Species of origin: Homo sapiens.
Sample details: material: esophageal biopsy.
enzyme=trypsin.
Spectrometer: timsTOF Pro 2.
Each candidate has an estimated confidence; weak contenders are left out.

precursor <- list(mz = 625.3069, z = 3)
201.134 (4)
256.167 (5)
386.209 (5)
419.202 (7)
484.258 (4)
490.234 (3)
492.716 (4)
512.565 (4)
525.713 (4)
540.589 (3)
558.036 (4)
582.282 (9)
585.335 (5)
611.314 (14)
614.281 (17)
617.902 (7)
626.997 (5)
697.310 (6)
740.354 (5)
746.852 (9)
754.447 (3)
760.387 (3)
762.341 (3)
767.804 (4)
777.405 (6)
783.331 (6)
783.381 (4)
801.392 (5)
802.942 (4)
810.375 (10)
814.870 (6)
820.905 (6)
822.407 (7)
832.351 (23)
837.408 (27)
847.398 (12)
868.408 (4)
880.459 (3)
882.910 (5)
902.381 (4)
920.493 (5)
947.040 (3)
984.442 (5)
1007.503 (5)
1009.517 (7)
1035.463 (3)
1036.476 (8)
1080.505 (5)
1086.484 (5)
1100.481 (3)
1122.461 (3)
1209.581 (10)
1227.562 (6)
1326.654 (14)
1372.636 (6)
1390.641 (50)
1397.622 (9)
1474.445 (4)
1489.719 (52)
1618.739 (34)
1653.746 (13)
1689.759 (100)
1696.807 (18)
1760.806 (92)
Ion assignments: 611.314: y5 | 740.354: y6 +E | 837.408: y7 +P | 419.202: y7++ | 984.442: y8 +M(+15.99) | 1227.562: y10 +KD | 614.281: y10++ | 1390.641: y11 +Y | 1618.739: y13 +EV | 1689.759: y14 +A | 1760.806: y15 +A | 256.167: b3 +LAA | 582.282: y10-CH4SO++ | 1372.636: y11-H2O | 1696.807: y15-CH4SO
Candidate peptides: {"LAAEVYKDM(+15.99)PETSFTR": "secure"}
Molecular formula: C82H128N20O28S
Calculated monoisotopic mass: 1872.8928 Da
Mass error: +3.3 ppm
Cleavages seen: 9 of 15
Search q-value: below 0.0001
Source protein: Afadin (AFDN, P55196)
Residues the ladder does not order: E4-V5, K7-D8, T12-R16